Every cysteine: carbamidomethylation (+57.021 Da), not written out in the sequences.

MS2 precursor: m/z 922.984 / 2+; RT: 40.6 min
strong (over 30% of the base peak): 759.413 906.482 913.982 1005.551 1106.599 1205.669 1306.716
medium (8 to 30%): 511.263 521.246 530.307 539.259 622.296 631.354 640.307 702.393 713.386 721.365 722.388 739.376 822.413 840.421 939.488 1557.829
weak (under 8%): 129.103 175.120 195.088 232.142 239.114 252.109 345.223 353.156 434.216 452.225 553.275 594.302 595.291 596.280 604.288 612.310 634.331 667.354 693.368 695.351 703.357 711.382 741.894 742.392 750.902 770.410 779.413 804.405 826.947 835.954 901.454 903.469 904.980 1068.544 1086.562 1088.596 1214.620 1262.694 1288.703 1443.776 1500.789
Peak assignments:
175.120 y1 +R
232.142 y2 +G
345.223 y3 +L
530.307 y5 +GQ
631.354 y6 +T
702.393 y7 +A
759.413 y8 +G
906.482 y9 +F
1005.551 y10 +V
1106.599 y11 +T
1205.669 y12 +V
1306.716 y13 +T
1443.776 y14 +H
722.388 y14^2+
1500.789 y15 +G
750.902 y15^2+
1557.829 y16 +G
779.413 y16^2+
835.954 y17^2+ +L
539.259 b6
640.307 b7 +T
739.376 b8 +V
840.421 b9 +T
939.488 b10 +V
1086.562 b11 +F
1214.620 b13 +GA
742.392 y8-NH3
1088.596 y11-H2O
1288.703 y13-H2O
713.386 y14-H2O^2+
741.894 y15-H2O^2+
770.410 y16-H2O^2+
826.947 y17-H2O^2+
521.246 b6-H2O
622.296 b7-H2O
721.365 b8-H2O
822.413 b9-H2O
1068.544 b11-H2O
511.263 a6
612.310 a7
711.382 a8
913.982 precursor-H2O^2+
195.088 int GH
239.114 int HT
252.109 int GGH
353.156 int GGHT
Candidates:
  SSLGGHTVTVFGATGQLGR - 99%
Molecular formula: C79H129N25O26; Theoretical neutral mass: 1843.9541 Da; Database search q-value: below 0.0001; From protein: Protein-lysine N-methyltransferase EFM5 (EFM5, A0A9N8RAT5); Protein positions: 44-62; Species: Gibberella zeae; Precursor neutral mass: 1843.953 Da; Residues the ladder does not order: G15-Q16

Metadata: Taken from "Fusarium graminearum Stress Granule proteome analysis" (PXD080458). Organism(s): Fusarium graminearum. Stress granule-enriched fraction separated by SDS-PAGE; bands excised and trypsin digested; EASY-nLC-1000 with PepMap C18, 90 min gradient; Q Exactive, positive mode, data-dependent top-10 HCD. Conditions of this sample: extract: stress granule-enriched fraction. The protein sample was treated with trypsin for digestion. The instrument was Q Exactive.